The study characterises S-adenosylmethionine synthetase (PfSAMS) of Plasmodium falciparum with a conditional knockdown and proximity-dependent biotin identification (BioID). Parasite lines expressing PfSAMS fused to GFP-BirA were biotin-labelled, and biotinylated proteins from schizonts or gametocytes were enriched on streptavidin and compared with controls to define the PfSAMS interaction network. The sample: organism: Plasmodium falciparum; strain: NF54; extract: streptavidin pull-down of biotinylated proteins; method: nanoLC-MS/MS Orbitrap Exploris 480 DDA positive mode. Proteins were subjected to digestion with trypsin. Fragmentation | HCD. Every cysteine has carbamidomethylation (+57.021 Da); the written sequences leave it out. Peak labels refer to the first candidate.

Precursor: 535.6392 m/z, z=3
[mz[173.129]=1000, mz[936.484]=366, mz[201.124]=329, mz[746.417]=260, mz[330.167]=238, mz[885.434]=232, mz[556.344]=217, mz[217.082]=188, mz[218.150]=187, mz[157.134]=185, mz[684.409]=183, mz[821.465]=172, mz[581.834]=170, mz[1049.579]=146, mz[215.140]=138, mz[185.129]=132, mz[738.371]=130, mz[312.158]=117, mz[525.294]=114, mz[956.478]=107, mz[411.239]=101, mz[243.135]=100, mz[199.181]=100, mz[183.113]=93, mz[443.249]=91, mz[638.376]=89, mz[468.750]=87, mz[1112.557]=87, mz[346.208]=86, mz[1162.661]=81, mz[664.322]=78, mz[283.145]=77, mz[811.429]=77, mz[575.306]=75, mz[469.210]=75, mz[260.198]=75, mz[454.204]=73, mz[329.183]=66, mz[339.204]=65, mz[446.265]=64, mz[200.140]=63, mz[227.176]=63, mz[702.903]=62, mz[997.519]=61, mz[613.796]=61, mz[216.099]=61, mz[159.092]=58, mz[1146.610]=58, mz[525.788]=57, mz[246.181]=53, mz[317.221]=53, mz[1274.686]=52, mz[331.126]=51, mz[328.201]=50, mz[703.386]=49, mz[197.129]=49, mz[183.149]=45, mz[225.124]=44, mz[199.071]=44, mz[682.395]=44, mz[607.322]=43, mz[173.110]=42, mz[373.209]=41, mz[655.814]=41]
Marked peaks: 173.129 a2+; 183.113 b2-H2O+; 199.071 internal SE-H2O; 199.181 internal IL-CO; 200.140 y2-H2O+; 201.124 b2+; 215.140 internal EI-CO; 217.082 internal SE; 218.150 y2+; 225.124 internal EI-H2O; 227.176 internal IL; 243.135 internal EI; 312.158 b3-H2O+; 328.201 y3-H2O+; 329.183 y3-NH3+; 330.167 b3+; 339.204 internal PIQ; 346.208 y3+; 411.239 y8++; 443.249 b4+; 468.750 y9++; 525.294 b10++; 556.344 b5+; 581.834 y11++; 638.376 y12++; 684.409 y7+; 702.903 y13++; 746.417 y14++; 821.465 y8+; 936.484 y9+; 1049.579 b10+; 1146.610 b11+; 1162.661 y11+
Putative peptide: ISEILLDHGAPIQAK
Chance of being right: 0.99
Chemical formula: C72H121N19O22
Calculated monoisotopic mass: 1603.8934 Da
Mass error: +1.5 ppm
Share of listed intensity explained: 69%
Bonds covered: 12 of 14
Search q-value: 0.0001
Measured neutral mass: 1603.896 Da